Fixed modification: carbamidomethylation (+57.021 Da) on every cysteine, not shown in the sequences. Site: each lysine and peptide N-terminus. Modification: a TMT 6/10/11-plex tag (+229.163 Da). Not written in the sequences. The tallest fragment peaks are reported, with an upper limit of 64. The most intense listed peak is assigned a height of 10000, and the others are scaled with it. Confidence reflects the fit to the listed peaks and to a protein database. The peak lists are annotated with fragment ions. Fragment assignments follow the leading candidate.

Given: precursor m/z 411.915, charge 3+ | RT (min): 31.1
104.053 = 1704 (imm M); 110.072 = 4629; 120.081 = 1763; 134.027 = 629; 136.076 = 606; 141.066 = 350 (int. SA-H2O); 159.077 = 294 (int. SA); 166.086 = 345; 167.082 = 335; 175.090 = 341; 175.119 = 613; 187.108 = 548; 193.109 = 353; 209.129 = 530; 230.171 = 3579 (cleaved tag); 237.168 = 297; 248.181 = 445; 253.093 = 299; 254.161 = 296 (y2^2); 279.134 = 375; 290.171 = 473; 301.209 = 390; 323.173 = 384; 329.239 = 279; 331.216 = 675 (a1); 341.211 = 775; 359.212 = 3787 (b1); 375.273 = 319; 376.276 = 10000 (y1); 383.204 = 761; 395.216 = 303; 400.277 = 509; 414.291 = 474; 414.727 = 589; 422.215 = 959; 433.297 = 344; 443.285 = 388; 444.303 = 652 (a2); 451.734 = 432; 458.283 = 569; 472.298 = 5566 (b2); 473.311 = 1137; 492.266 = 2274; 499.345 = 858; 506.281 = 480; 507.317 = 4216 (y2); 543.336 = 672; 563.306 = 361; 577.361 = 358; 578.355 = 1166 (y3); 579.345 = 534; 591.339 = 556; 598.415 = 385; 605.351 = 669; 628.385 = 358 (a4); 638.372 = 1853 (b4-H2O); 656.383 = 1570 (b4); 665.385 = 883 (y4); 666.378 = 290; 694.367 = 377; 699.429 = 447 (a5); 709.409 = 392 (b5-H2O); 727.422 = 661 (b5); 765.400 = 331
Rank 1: ELPSAMK
Est. probability: 0.99
Close rivals: none found
Modified residues: only the fixed ones
Intensity explained: 57%
Bond coverage: 6 of 6
Observed mass: 1232.723 Da

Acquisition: Sample from Rattus norvegicus. Experimental condition: material: adenohypophysis; multiplexed conditions: negative control and GnRH (gonadorelin) treated. Protein cleavage by trypsin. Which instrument and fragmentation? Q Exactive HF and HCD.